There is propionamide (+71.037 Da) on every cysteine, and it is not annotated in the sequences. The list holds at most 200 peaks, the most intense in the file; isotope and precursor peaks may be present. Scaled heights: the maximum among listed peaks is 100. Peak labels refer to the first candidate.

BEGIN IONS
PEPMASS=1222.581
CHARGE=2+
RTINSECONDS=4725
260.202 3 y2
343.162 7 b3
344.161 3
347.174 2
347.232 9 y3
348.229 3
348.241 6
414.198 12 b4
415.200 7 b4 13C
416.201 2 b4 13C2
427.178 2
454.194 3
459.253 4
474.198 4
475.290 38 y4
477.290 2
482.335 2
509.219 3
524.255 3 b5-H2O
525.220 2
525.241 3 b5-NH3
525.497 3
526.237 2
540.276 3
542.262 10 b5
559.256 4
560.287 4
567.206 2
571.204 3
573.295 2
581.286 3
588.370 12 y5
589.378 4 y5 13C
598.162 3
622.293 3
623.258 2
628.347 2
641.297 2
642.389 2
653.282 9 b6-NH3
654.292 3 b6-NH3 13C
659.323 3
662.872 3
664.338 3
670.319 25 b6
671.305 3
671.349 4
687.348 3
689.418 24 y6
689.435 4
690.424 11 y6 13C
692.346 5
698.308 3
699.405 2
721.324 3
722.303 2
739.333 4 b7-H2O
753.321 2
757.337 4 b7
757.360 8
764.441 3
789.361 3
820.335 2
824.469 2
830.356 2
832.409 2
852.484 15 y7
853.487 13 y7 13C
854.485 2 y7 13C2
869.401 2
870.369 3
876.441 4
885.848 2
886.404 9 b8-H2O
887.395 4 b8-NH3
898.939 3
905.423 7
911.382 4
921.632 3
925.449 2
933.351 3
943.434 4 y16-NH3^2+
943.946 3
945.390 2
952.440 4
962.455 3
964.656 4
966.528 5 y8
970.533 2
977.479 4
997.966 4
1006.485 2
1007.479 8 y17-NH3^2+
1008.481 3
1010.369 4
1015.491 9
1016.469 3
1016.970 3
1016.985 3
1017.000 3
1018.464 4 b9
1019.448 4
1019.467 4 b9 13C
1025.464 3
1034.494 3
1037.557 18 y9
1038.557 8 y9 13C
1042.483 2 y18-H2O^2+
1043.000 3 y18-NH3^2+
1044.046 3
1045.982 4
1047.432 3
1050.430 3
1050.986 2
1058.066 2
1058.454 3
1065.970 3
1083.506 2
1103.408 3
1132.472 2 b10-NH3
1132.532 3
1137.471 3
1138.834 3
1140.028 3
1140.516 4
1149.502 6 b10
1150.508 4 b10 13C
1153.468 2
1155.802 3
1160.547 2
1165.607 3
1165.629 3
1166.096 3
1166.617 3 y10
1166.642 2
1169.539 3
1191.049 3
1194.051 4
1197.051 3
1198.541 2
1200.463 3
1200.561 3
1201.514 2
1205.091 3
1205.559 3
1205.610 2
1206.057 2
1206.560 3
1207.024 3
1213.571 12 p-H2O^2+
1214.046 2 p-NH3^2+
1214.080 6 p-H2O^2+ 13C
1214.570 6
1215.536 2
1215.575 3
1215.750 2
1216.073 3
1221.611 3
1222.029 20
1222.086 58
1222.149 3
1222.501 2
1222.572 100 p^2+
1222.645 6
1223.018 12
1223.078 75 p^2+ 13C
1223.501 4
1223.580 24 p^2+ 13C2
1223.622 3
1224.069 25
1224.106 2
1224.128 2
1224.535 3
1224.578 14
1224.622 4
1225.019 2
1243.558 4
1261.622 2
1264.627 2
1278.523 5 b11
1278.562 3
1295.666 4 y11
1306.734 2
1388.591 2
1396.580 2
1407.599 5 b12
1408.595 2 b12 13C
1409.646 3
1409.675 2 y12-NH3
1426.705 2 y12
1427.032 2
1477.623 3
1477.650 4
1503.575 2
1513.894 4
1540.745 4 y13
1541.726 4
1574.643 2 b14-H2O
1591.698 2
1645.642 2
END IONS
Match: DNLAQQSFNMEQ(deam)ANYTIQSLK 60% or DNLAQQSFNMEQANYTIQSLK picked at isotope +1 30% or DNLAQQSFN(deam)MEQANYTIQSLK 10%
Source protein: Charged multivesicular body protein 5 (CHMP5, Q9NZZ3) | Residues: 80-100 | Species: Homo sapiens

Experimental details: Sample organism: Homo sapiens. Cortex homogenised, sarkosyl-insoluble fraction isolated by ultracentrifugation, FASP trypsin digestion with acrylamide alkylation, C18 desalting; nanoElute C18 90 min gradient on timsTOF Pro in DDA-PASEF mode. Sample conditions: material: cerebral cortex; clinical group: Alzheimer disease; extract: sarkosyl-insoluble fraction. For digestion, trypsin was used. Which instrument? timsTOF Pro.